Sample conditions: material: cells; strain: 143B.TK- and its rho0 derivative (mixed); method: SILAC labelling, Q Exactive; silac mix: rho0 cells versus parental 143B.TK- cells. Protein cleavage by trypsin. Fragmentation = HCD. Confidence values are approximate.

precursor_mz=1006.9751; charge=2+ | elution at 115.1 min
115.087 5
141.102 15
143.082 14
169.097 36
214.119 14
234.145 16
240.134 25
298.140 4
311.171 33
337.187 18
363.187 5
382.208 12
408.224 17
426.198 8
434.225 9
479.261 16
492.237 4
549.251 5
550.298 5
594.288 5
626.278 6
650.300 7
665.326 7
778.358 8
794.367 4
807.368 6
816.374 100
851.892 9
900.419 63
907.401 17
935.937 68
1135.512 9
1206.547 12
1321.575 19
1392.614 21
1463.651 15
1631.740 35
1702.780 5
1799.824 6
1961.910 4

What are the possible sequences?
(+43.01)-VAPAPAAADAEVEQTDAESK (confidence 99%)

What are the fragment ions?
a1	115.09
int AP-CO	141.10
b1	143.08
int AP	169.10
b2	214.12
y2	234.15
int APA	240.13
b3	311.17
int APAP	337.19
y3	363.19
b4	382.21
int PAPAA	408.22
int PAAAD	426.20
y4	434.23
b5	479.26
y5	549.25
b6	550.30
y6	650.30
y7	778.36
y16-H2O++	807.37
y16++	816.37
y17++	851.89
y18++	900.42
y8	907.40
y19++	935.94
y10	1135.51
y11	1206.55
y12	1321.58
y13	1392.61
y14	1463.65
y16	1631.74
y17	1702.78
y18	1799.82

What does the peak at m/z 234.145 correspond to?
m/z 234.145 is identified as y2, representing the last 2 residues (SK), charge 1+.

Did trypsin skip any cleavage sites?
No.

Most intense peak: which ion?
What appears at m/z 816.374 is y16++, namely the last 16 residues (PAAADAEVEQTDAESK), charge 2+.

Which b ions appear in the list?
b1, b2, b3, b4, b5 and b6.